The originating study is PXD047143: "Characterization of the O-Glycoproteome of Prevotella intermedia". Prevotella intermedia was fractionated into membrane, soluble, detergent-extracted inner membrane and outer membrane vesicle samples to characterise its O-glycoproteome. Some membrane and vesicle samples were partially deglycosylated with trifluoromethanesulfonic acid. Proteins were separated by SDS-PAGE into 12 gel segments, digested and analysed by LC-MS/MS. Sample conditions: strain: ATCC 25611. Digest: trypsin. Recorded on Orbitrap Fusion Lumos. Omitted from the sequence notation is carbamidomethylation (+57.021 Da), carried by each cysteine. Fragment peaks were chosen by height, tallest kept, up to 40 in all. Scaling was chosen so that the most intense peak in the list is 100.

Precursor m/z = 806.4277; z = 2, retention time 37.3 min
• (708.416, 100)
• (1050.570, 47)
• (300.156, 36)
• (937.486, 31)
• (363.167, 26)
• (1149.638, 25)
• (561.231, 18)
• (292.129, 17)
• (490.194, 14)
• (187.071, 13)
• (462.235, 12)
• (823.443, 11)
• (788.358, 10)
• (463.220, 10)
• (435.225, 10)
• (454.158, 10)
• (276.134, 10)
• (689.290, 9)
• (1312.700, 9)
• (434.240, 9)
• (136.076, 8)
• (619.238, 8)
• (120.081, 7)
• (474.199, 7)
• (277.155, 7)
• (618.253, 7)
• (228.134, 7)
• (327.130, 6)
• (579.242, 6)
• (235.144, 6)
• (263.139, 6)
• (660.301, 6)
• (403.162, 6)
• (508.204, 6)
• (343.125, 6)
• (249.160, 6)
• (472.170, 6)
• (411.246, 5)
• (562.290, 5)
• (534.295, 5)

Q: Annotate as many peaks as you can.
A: 411.246 [y3]; 708.416 [y6]; 823.443 [y7]; 937.486 [y8]; 1050.570 [y9]; 1149.638 [y10]; 1312.700 [y11]; 187.071 [b2]; 300.156 [b3]; 463.220 [b4]; 562.290 [b5]; 435.225 [a4]; 534.295 [a5]; 228.134 [internal-LN]; 235.144 [internal-YV-CO]; 249.160 [internal-LY-CO]; 263.139 [internal-YV]; 277.155 [internal-LY]; 327.130 [internal-NDP]; 136.076 [imm. Y]

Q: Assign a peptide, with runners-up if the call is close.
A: GELYVLNDPSLHVR - 0.99

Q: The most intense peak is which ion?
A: Ion: y6. m/z: 708.416. Corresponds to the last 6 residues (PSLHVR), charge 1+.